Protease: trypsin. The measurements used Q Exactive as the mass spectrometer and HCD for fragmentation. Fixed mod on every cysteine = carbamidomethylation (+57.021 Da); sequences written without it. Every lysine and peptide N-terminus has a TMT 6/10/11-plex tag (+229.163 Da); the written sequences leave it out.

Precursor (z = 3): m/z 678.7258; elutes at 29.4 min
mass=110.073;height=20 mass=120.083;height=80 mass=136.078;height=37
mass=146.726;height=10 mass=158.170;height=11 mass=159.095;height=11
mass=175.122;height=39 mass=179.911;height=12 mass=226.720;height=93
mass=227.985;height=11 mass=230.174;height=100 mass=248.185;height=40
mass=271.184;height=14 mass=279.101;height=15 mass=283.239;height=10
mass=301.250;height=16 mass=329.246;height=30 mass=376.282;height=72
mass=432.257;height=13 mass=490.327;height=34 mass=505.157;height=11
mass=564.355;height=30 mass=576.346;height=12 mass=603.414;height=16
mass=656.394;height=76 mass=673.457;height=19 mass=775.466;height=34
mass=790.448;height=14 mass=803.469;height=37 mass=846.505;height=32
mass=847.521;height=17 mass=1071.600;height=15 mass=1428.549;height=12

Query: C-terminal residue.
It is lysine (K).

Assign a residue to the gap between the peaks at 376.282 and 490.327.
The gap is 114.045, which matches asparagine (N), residue mass 114.043.

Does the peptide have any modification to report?
No, none to report.

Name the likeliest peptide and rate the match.
VPTEFQGTVAGDINK, 99%

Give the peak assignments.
{"376.282": "y1", "490.327": "y2", "603.414": "y3", "775.466": "y5", "846.505": "y6", "329.246": "b1", "656.394": "b4", "803.469": "b5", "301.250": "a1", "120.083": "immonium F", "230.174": "tag ion", "847.521": "y6 13C"}